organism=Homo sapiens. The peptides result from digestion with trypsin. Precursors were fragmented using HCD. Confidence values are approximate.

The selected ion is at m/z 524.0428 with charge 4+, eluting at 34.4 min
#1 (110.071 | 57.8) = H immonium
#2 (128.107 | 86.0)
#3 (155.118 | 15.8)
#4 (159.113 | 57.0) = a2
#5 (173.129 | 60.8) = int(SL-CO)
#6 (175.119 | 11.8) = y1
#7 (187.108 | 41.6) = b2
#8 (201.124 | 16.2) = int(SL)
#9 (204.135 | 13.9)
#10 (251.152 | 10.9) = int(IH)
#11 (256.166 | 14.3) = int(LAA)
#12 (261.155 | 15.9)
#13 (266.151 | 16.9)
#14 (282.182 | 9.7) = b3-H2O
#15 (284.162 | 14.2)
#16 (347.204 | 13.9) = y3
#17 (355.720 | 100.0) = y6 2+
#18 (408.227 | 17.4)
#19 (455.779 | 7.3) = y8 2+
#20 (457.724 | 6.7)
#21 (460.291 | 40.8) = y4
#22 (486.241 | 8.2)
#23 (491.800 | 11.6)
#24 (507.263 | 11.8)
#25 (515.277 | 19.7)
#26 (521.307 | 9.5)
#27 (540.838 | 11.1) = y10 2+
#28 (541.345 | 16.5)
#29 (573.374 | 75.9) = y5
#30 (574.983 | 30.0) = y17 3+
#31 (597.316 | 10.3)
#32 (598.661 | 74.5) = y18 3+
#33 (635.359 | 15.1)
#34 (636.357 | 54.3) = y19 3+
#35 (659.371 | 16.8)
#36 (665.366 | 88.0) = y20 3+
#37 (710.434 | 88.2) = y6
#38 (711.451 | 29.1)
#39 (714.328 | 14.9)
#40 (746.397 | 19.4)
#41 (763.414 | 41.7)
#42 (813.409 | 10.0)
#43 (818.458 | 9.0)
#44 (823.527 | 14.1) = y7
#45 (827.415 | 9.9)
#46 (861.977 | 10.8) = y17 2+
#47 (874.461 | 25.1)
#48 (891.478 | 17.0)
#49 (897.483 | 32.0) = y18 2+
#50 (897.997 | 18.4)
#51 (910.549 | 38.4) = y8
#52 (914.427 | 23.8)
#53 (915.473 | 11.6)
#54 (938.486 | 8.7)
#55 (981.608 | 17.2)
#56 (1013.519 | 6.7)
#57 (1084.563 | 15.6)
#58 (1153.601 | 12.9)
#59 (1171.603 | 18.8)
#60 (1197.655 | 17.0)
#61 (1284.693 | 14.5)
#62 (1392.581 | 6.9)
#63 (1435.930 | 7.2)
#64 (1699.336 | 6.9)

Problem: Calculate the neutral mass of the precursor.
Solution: The neutral mass is 2092.142 Da, from (m/z − 1.00728) × 4.

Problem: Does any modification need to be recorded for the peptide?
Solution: None.

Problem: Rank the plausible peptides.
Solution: VSLAADRGGADVASIHLLTAR, probability 0.99

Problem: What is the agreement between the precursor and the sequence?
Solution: Taking 524.0420 as the calculated m/z, the error equals +1.5 ppm.